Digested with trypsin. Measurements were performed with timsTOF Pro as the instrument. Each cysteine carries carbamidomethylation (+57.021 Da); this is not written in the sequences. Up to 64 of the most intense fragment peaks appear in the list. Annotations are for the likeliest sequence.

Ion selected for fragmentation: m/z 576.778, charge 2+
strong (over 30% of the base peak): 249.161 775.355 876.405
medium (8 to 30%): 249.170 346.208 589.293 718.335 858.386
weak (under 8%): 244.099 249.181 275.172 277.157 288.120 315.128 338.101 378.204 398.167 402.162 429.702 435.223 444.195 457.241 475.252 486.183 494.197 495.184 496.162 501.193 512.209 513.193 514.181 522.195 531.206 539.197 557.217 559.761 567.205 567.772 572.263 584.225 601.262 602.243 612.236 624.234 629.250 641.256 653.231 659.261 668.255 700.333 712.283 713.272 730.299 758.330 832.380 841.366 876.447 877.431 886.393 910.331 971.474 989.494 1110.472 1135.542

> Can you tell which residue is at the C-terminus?
Lysine, written K.

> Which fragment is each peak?
m/z 249.161: a2
m/z 275.172: y3
m/z 277.157: b2
m/z 288.120: internal TGE
m/z 315.128: internal NEA
m/z 346.208: y4
m/z 378.204: b3
m/z 402.162: internal TGEN
m/z 429.702: y9-18^2+
m/z 435.223: b4
m/z 457.241: y5-18
m/z 475.252: y5
m/z 567.772: prec-18^2+
m/z 572.263: y6-17
m/z 589.293: y6
m/z 700.333: y7-18
m/z 718.335: y7
m/z 758.330: y8-17
m/z 775.355: y8
m/z 858.386: y9-18
m/z 876.405: y9
m/z 971.474: y10-18
m/z 989.494: y10

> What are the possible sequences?
YITGENEAGAK [99%]

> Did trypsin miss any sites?
No site was missed.

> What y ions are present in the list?
y3, y4, y5, y6, y7, y8, y9 and y10.

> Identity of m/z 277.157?
mz=277.157; ion=b2; description=the first 2 residues (YI), charge 1+

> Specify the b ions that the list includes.
b2, b3 and b4.